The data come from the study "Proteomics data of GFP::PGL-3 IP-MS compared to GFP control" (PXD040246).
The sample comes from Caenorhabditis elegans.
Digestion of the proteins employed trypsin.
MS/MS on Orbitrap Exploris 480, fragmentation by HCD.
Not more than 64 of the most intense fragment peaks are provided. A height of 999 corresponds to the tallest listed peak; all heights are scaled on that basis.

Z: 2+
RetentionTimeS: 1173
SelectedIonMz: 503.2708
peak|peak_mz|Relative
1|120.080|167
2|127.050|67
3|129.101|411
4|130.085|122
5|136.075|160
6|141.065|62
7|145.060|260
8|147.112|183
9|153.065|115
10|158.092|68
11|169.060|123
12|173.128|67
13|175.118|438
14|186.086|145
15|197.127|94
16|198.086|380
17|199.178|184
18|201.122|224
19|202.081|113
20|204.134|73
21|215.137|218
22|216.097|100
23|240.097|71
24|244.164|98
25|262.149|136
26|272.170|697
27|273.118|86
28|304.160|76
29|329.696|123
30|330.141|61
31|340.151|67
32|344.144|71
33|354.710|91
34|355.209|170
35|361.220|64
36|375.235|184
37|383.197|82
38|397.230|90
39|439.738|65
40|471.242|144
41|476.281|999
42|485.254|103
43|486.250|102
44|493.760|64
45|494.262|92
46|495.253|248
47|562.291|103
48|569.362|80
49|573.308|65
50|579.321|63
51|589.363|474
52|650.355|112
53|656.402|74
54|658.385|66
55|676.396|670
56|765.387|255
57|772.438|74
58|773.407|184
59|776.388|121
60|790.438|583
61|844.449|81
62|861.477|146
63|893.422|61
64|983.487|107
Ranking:
#1 GSANSITLSR: 99%
Modified residues: none | Molecular formula: C40H72N14O16 | Calculated mass: 1004.5251 Da | Share of listed intensity explained: 55% | Bond coverage: 8 of 9 | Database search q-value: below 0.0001 | Order taken from the database: G1-S2
Matched peaks: 175.118: y1+ | 262.149: y2+ | 375.235: y3+ | 476.281: y4+ | 589.363: y5+ | 676.396: y6+ | 790.438: y7+ | 861.477: y8+ | 145.060: b2+ | 216.097: b3+ | 330.141: b4+ | 158.092: y1-NH3+ | 658.385: y6-H2O+ | 329.696: y6-H2O++ | 773.407: y7-NH3+ | 844.449: y8-NH3+ | 127.050: b2-H2O+ | 198.086: b3-H2O+ | 494.262: parent-H2O++ | 173.128: internal SI-CO | 186.086: internal AN | 197.127: internal IT-H2O | 201.122: internal SI | 202.081: internal NS | 215.137: internal IT | 273.118: internal SAN